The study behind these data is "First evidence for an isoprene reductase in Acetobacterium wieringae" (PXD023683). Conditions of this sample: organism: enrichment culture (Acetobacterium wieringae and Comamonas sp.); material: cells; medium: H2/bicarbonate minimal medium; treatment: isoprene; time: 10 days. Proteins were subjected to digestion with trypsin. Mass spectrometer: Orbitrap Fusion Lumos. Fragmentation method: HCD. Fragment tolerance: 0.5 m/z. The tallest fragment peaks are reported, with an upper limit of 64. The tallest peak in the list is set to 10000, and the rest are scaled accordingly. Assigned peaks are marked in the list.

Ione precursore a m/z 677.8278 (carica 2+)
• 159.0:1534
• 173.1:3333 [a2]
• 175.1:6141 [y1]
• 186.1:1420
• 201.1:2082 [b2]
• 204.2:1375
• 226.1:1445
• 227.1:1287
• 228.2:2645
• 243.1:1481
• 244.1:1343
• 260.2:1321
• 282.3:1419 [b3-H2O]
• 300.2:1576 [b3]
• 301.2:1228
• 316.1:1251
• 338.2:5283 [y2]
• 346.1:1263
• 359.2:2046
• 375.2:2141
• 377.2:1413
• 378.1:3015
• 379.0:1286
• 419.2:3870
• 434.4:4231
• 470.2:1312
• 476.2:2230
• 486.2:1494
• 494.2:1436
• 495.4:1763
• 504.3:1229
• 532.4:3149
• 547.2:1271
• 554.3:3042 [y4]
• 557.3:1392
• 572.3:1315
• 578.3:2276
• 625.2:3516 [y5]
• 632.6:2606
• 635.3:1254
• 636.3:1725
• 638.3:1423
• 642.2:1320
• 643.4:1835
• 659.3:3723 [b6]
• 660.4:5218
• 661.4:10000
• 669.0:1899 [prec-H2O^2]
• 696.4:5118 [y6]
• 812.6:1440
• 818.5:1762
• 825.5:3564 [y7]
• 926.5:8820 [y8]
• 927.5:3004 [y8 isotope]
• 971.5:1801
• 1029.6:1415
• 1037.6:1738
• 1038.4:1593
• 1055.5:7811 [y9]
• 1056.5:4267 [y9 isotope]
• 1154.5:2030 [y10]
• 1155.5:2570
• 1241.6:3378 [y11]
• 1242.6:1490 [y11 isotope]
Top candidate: ISVETEAASEYR
Reliability: very strong, 99%
Monoisotopic mass: 1353.6412 Da; Mass error: -0.1 ppm; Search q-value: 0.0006; Stretches of unproven order: S9-E10